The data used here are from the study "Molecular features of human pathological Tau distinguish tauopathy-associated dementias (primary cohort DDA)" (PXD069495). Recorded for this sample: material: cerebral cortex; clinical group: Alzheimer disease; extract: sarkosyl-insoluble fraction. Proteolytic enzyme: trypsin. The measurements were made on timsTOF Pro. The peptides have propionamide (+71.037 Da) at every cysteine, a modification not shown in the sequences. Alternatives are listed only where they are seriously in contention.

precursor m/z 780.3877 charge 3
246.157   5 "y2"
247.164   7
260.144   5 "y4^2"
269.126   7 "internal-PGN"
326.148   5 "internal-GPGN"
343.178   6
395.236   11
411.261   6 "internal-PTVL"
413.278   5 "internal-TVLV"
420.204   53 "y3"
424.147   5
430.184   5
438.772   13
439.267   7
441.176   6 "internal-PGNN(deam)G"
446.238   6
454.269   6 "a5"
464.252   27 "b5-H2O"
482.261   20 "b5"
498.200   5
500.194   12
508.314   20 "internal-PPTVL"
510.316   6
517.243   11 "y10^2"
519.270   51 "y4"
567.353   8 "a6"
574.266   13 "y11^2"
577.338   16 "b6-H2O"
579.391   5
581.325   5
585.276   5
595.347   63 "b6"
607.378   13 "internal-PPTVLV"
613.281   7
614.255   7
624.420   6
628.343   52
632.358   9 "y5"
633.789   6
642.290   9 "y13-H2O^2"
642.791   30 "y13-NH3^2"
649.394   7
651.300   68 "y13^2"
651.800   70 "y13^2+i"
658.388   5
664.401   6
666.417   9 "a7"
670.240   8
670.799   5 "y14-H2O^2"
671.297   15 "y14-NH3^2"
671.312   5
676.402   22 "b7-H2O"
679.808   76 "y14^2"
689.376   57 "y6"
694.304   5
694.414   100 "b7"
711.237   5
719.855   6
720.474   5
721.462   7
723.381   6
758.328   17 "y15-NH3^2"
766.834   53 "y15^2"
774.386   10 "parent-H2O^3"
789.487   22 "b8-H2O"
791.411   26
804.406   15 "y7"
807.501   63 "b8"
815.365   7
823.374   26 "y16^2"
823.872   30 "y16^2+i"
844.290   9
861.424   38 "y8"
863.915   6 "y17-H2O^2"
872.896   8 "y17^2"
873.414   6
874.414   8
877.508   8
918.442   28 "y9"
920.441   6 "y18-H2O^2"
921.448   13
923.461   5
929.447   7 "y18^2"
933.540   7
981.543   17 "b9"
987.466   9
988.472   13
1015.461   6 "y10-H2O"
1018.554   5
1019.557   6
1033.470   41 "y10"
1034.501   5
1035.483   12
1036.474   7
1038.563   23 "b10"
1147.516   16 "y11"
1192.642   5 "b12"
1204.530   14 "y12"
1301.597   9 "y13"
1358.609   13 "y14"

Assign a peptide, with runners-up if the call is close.
SPPTVLVICGPGNN(deam)GGDGLVCAR
Probability correct: 98%